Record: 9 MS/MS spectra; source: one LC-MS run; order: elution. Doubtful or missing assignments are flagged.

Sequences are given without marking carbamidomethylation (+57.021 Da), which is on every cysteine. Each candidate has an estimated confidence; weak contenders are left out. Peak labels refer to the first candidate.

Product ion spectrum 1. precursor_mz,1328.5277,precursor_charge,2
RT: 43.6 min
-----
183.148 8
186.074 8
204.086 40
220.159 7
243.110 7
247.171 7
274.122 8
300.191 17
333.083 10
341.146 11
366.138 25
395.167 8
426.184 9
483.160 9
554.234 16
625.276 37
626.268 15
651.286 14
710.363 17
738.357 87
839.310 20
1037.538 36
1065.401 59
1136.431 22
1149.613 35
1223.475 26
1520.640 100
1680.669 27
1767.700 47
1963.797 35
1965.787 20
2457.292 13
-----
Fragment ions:
y7: 839.310
y9: 1065.401
y11: 1223.475
y15: 1680.669
y16: 1767.700
y18: 1963.797
b2: 274.122
b10: 1136.431
internal CGD: 333.083
Best candidate: LCGDSCPVSCPSLSAPEGCESACR
Conf.: highly likely
Protein: IgGFc-binding protein (FCGBP, Q9Y6R7) | Position in protein: 4747-4770

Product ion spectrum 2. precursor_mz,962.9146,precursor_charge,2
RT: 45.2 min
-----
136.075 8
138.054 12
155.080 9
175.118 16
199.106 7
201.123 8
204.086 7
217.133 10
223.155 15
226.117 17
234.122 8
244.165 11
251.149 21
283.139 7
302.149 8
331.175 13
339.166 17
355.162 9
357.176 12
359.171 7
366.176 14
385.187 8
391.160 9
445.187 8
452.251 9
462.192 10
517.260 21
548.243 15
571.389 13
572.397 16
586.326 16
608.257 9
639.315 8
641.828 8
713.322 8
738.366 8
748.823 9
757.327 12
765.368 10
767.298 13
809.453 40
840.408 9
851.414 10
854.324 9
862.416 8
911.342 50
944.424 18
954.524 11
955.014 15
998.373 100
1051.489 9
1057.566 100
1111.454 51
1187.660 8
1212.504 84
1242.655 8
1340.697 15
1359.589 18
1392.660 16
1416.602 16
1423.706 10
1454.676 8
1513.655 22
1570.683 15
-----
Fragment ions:
y1: 175.118
y6: 767.298
y7: 854.324
y8: 911.342
y9: 998.373
y10: 1111.454
y11: 1212.504
y12: 1359.589
y13: 1416.602
y14: 1513.655
y14²⁺: 757.327
y15: 1570.683
b4: 355.162
b8: 713.322
y3-NH3: 302.149
y14-NH3²⁺: 748.823
b7-H2O: 548.243
a3: 226.117
internal GP: 155.080
internal VT: 201.123
internal GPGF: 359.171
Best candidate: D[-18.0106]GVTGPGFTLSGSCCQGSR
Conf.: more likely than not
Alternative assignments: DGVT[-18.0106]GPGFTLSGSCCQGSR (less likely)
Protein: Ly6/PLAUR domain-containing protein 3 (LYPD3, O95274) | Position in protein: 202-220

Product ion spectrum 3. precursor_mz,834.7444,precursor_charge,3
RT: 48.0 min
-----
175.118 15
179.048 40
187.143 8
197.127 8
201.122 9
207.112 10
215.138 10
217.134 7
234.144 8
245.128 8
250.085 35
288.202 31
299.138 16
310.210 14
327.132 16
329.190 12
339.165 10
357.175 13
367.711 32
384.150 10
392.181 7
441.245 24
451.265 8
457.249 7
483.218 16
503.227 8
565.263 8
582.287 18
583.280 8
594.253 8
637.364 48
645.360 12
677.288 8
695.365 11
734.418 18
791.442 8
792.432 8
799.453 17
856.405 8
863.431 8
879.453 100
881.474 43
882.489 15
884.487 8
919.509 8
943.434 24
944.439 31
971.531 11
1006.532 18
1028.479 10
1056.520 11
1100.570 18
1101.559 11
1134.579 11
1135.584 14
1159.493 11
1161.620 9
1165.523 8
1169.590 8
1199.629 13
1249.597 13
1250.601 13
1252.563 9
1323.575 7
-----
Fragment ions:
y1: 175.118
y2: 288.202
y6: 791.442
y7: 919.509
y8: 1006.532
y10: 1134.579
y11: 1249.597
p²⁺: 1250.601
y10 13C: 1135.584
Best candidate: FVQDLSKAM[+15.9949]SQDGASQFQEVIR picked at isotope +2
Conf.: highly likely
Protein: UTP--glucose-1-phosphate uridylyltransferase (UGP2, Q16851) | Position in protein: 4-25

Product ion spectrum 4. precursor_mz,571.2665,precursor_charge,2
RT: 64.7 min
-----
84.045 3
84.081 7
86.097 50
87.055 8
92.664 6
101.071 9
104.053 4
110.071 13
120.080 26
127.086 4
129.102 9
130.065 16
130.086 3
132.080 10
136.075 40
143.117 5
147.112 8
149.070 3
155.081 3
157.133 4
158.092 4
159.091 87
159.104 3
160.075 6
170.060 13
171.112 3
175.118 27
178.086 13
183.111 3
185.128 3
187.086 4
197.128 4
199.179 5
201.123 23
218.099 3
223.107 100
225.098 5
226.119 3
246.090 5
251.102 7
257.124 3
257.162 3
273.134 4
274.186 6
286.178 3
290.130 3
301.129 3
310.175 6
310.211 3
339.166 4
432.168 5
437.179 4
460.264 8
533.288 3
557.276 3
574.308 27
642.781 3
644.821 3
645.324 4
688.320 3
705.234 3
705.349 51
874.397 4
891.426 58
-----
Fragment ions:
y1: 175.118
y2: 274.186
y3: 460.264
y6: 891.426
b2: 251.102
y1-NH3: 158.092
y2-NH3: 257.162
y6-NH3: 874.397
a2: 223.107
internal YMH: 432.168
immonium M: 104.053
immonium H: 110.071
immonium Y: 136.075
immonium W: 159.091
Best candidate: SYYMHWVR
Conf.: highly likely
Protein: Immunoglobulin heavy variable 1-46 (IGHV1-46, P01743) | Position in protein: 50-57

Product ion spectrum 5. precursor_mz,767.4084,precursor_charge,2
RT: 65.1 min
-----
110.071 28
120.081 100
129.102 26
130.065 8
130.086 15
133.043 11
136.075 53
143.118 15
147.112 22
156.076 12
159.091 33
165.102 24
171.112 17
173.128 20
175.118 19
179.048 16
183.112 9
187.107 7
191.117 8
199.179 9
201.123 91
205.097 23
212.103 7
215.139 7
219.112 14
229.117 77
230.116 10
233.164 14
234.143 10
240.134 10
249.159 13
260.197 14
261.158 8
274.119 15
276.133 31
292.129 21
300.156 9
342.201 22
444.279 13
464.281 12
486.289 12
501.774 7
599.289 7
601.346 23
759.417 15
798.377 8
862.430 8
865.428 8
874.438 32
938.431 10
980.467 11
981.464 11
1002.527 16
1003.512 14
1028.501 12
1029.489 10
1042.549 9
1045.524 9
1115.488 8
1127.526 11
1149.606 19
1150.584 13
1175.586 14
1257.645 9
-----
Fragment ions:
y1: 147.112
y2: 260.197
y4: 464.281
y5: 601.346
y7: 759.417
y8: 874.438
y9: 1045.524
b2: 229.117
b3: 342.201
b7: 862.430
b10: 1127.526
y1-H2O: 129.102
y1-NH3: 130.086
y9-NH3: 1028.501
y10-NH3: 1175.586
a2: 201.123
internal GF: 205.097
internal LF-CO: 233.164
internal LF: 261.158
immonium H: 110.071
immonium F: 120.081
Best candidate: DLLFK[+43.0058]DSAHGFLK
Conf.: about even

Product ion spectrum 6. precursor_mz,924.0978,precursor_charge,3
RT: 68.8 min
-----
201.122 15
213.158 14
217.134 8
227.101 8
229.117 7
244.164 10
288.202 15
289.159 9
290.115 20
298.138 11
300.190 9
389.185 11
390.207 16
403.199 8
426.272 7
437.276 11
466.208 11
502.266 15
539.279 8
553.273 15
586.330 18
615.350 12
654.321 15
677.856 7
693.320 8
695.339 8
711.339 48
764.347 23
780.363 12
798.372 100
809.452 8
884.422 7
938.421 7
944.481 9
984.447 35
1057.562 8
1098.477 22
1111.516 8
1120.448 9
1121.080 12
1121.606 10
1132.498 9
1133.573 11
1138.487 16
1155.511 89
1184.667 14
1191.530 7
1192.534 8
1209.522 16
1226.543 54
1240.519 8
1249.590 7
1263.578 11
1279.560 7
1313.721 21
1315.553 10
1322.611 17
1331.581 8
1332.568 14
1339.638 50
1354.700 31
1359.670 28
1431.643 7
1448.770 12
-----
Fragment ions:
y3: 289.159
y4: 390.207
y5: 553.273
y6: 654.321
y7: 711.339
y8: 798.372
y9: 984.447
y11: 1155.511
y12: 1226.543
y13: 1339.638
y25²⁺: 1279.560
b2: 213.158
b3: 300.190
b5: 502.266
b6: 615.350
b13: 1332.568
b14: 1431.643
y7-H2O: 693.320
y8-H2O: 780.363
y11-NH3: 1138.487
y12-NH3: 1209.522
y13-NH3: 1322.611
y23-H2O²⁺: 1191.530
b13-NH3: 1315.553
internal LS: 201.122
internal SAM: 290.115
internal LSAM: 403.199
Best candidate: VLSAMINSNDDN[+0.9840]GVLAGNWSGTYTGGR
Conf.: about even
Alternative assignments: VLSAMINSN[+0.9840]DDNGVLAGNWSGTYTGGR (less likely); VLSAMIN[+0.9840]SNDDNGVLAGNWSGTYTGGR (less likely)
Protein: Protein-glutamine gamma-glutamyltransferase E (TGM3, Q08188) | Position in protein: 219-245

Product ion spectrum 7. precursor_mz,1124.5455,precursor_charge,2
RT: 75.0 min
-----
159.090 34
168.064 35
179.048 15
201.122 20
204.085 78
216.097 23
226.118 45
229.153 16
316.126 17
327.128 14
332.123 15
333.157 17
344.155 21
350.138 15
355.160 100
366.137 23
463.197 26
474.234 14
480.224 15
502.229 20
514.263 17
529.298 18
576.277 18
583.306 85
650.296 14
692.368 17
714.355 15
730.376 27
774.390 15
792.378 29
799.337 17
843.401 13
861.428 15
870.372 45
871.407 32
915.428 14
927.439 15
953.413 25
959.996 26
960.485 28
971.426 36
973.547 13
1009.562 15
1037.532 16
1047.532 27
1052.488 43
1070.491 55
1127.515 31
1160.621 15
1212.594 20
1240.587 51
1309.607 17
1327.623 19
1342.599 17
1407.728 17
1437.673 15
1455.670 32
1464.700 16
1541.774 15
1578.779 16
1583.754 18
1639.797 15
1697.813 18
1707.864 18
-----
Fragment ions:
b8: 799.337
b9: 870.372
b10: 971.426
b11: 1070.491
b12: 1127.515
b13: 1240.587
b14: 1327.623
b15: 1455.670
b16: 1583.754
b16²⁺: 792.378
b7-H2O: 650.296
b10-H2O: 953.413
b11-H2O: 1052.488
b14-H2O: 1309.607
b15-H2O: 1437.673
a13: 1212.594
internal SQQ: 344.155
Best candidate: HVGTEGSMATVGLSQQLFDSAL
Conf.: highly likely
Protein: BPI fold-containing family B member 2 (BPIFB2, Q8N4F0) | Position in protein: 247-268

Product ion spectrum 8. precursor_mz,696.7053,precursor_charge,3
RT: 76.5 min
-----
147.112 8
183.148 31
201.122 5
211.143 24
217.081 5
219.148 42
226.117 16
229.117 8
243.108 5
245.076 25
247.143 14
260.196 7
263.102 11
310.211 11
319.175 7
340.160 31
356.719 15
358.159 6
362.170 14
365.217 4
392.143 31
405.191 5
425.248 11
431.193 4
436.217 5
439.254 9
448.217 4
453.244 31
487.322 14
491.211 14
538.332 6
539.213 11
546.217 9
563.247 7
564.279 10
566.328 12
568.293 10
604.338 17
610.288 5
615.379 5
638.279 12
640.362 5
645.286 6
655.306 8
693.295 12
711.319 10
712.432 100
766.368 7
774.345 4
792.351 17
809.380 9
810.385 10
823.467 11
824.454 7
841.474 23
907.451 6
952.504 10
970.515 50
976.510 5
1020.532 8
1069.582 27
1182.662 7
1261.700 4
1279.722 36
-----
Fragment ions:
y1: 147.112
y2: 260.196
y4: 487.322
y5: 615.379
y6: 712.432
y6²⁺: 356.719
y7: 841.474
y8: 970.515
y9: 1069.582
y10: 1182.662
y11: 1279.722
y11²⁺: 640.362
b2: 247.143
b3: 362.170
b4: 491.211
b5: 638.279
b6: 809.380
b6²⁺: 405.191
y7-H2O: 823.467
y7-NH3: 824.454
y8-H2O: 952.504
y11-H2O: 1261.700
b6-NH3: 792.351
a2: 219.148
a5: 610.288
internal PL-CO: 183.148
internal VE-CO: 201.122
internal PL: 211.143
internal DE-CO: 217.081
internal PQ: 226.117
internal VE: 229.117
internal QN: 243.108
internal DE: 245.076
internal FD: 263.102
internal PLV: 310.211
internal FK[+43.0058]: 319.175
internal PQN: 340.160
internal VEE: 358.159
internal FDE: 392.143
internal PLVE: 439.254
internal EFK[+43.0058]: 448.217
internal PQNL: 453.244
internal FDEF: 539.213
internal DEFK[+43.0058]: 563.247
internal PQNLI: 566.328
internal PLVEE: 568.293
b6 13C: 810.385
Best candidate: VFDEFK[+43.0058]PLVEEPQNLIK
Conf.: highly likely
Protein: Albumin (ALB, P02768) | Position in protein: 397-413

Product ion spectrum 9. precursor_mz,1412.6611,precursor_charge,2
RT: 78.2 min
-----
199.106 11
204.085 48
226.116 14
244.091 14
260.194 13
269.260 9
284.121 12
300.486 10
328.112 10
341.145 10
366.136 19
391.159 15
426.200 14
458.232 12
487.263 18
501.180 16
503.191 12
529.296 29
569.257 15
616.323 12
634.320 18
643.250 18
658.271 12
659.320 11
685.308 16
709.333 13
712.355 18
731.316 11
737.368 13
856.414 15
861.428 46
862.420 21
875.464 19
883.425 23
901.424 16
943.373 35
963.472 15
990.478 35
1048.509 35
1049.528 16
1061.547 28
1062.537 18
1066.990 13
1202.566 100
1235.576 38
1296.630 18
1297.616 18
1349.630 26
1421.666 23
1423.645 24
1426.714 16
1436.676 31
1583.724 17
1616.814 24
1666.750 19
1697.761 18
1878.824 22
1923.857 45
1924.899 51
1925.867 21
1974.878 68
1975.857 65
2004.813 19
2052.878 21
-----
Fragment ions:
y2: 260.194
y5: 634.320
y7: 875.464
y8: 990.478
y10: 1202.566
y11: 1349.630
y12: 1436.676
y13: 1583.724
y14: 1697.761
y16: 1923.857
y17: 2052.878
b7: 659.320
b9: 901.424
y5-H2O: 616.323
b9-H2O: 883.425
internal PDD: 328.112
internal PEN: 341.145
internal ENF: 391.159
Best candidate: LASGWGSIEPENFSFPDDLQCVDLK
Conf.: highly likely
Protein: Kallikrein-1 (KLK1, P06870) | Position in protein: 154-178

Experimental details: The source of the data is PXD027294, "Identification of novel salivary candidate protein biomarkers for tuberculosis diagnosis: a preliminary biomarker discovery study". Species sampled: Homo sapiens. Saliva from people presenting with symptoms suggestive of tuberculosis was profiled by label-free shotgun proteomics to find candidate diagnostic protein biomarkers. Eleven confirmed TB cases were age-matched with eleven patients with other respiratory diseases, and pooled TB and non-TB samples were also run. Recorded for this sample: material: saliva. Cleavage enzyme: trypsin. Mass spectrometer Q Exactive, fragmentation HCD.